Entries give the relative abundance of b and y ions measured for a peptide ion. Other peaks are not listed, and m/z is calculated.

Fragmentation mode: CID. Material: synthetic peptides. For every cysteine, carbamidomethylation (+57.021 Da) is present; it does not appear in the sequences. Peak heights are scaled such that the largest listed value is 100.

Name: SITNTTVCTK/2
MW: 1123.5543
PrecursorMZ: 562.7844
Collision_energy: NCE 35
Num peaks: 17
201.123 18 b2
248.160 3 y2
302.171 9 b3
408.191 25 y3
416.214 3 b4
462.726 54 y8++
507.260 16 y4
517.262 13 b5
519.268 2 y9++
608.307 24 y5
618.309 4 b6
709.355 17 y6
717.378 7 b7
823.398 22 y7
877.408 3 b8
924.445 100 y8
978.456 3 b9

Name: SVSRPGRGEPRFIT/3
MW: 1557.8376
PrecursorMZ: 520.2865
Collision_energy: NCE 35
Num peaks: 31
187.108 5 b2
233.150 2 y2
264.150 1 b5++
274.140 1 b3
317.190 1 y5++
370.712 15 b7++
380.218 1 y3
399.222 6 b8++
410.222 1 y7++
430.241 5 b4
463.744 100 b9++
488.272 3 y8++
512.270 4 b10++
516.783 1 y9++
527.294 1 b5
536.319 1 y4
565.309 19 y10++
584.315 1 b6
590.321 4 b11++
633.372 54 y5
663.855 2 b12++
686.876 3 y12++
720.397 2 b13++
736.410 1 y13++
740.416 1 b7
762.414 2 y6
797.438 1 b8
819.436 8 y7
926.480 1 b9
1023.533 1 b10
1129.611 1 y10

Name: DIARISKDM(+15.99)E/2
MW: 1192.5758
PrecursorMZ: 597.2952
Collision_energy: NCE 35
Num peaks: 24
229.118 6 b2
285.174 1 b5++
295.096 15 y2
300.155 2 b3
313.129 1 y5++
392.737 3 b7++
410.123 14 y3
447.721 3 y7++
450.251 21 b8++
456.257 18 b4
483.240 29 y8++
523.769 26 b9++
538.218 12 y4
539.782 100 y9++
569.341 21 b5
625.250 15 y5
656.373 24 b6
738.334 10 y6
784.468 63 b7
894.435 4 y7
899.495 47 b8
965.472 15 y8
1046.530 1 b9
1078.556 1 y9

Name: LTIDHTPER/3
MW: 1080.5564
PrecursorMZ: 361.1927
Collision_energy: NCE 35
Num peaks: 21
175.119 3 y1
201.111 1 y3++
215.139 29 b2
251.635 3 y4++
290.658 1 b5++
304.162 1 y2
320.164 5 y5++
328.223 1 b3
341.182 4 b6++
377.678 8 y6++
389.708 1 b7++
401.214 7 y3
434.220 100 y7++
443.250 1 b4
454.230 1 b8++
484.743 36 y8++
502.262 3 y4
580.309 1 b5
639.321 1 y5
681.357 1 b6
754.348 1 y6

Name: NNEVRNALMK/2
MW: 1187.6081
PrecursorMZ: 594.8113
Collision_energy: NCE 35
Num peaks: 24
229.093 14 b2
278.153 23 y2
307.156 2 b5++
358.136 12 b3
364.178 3 b6++
391.237 9 y3
399.696 9 b7++
416.247 12 y7++
456.238 9 b8++
457.204 6 b4
462.274 8 y4
480.768 8 y8++
521.759 10 b9++
537.790 18 y9++
576.317 79 y5
613.305 2 b5
727.348 6 b6
732.419 16 y6
798.385 26 b7
831.487 23 y7
911.469 100 b8
960.530 12 y8
1042.510 75 b9
1074.572 1 y9

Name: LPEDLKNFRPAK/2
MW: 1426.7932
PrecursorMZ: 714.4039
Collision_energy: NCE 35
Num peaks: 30
211.144 1 b2
218.150 1 y2
315.203 10 y3
340.187 4 b3
348.700 1 b6++
366.711 1 y6++
430.759 1 y7++
455.214 25 b4
471.304 10 y4
479.256 1 b8++
487.301 10 y8++
544.814 25 y9++
557.306 5 b9++
568.298 11 b5
609.336 14 y10++
618.372 15 y5
641.351 15 b11++
657.862 100 y11++
696.393 34 b6
732.415 48 y6
810.436 4 b7
860.510 30 y7
957.504 9 b8
973.594 32 y8
1088.621 16 y9
1113.605 21 b9
1210.658 1 b10
1217.664 10 y10
1281.695 2 b11
1314.716 1 y11

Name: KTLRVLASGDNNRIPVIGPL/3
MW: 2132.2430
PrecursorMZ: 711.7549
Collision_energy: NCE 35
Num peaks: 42
229.155 8 y2
230.150 1 b2
250.171 1 b4++
286.176 9 y3
343.234 1 b3
356.247 1 b6++
391.766 1 b7++
399.260 6 y4
432.787 1 y8++
435.282 1 b8++
489.808 1 y9++
498.329 1 y5
499.335 1 b4
521.306 2 b10++
578.328 1 b11++
595.381 14 y6
598.404 2 b5
632.854 2 y12++
635.349 1 b12++
676.370 2 y13++
711.889 1 y14++
768.431 1 y15++
769.942 42 b14++
782.525 1 b7
817.965 1 y16++
818.468 1 b15++
864.567 1 y8
868.002 50 b16++
896.015 1 y17++
924.544 100 b17++
953.055 68 b18++
978.609 1 y9
1001.581 2 b19++
1003.081 35 y19++
1041.605 1 b10
1092.652 1 y10
1155.648 6 b11
1207.679 1 y11
1264.701 1 y12
1269.691 1 b12
1351.733 1 y13
1422.770 1 y14

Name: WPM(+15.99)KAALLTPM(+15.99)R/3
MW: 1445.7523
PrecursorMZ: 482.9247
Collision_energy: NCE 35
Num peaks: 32
161.581 1 y2++
175.119 4 y1
210.107 10 y3++
260.631 11 y4++
280.138 1 b4++
284.139 6 b2
315.657 1 b5++
317.173 6 y5++
322.154 3 y2
351.176 5 b6++
373.715 12 y6++
407.718 20 b7++
409.234 3 y7++
419.207 100 y3
431.175 5 b3
464.260 69 b8++
514.784 17 b9++
520.255 91 y4
559.270 8 b4
563.310 2 b10++
582.317 18 y10++
630.844 76 y11++
633.339 47 y5
636.828 3 b11++
701.344 6 b6
746.423 7 y6
814.428 8 b7
817.460 5 y7
888.497 1 y8
927.512 3 b8
1016.592 1 y9
1028.560 1 b9

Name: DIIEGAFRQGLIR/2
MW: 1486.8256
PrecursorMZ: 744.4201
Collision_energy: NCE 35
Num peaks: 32
229.118 2 b2
288.203 1 y2
342.202 1 b3
371.738 1 y6++
401.287 1 y3
445.272 1 y7++
458.309 3 y4
471.245 1 b4
480.791 1 y8++
509.301 43 y9++
515.769 1 b9++
528.266 1 b5
544.280 1 b10++
573.823 2 y10++
586.367 7 y5
599.304 1 b6
600.822 1 b11++
630.365 3 y11++
657.364 1 b12++
686.907 100 y12++
742.468 1 y6
746.372 1 b7
889.537 1 y7
902.473 4 b8
960.574 1 y8
1017.595 1 y9
1030.532 1 b9
1087.553 3 b10
1146.638 1 y10
1200.637 5 b11
1259.722 1 y11
1313.721 12 b12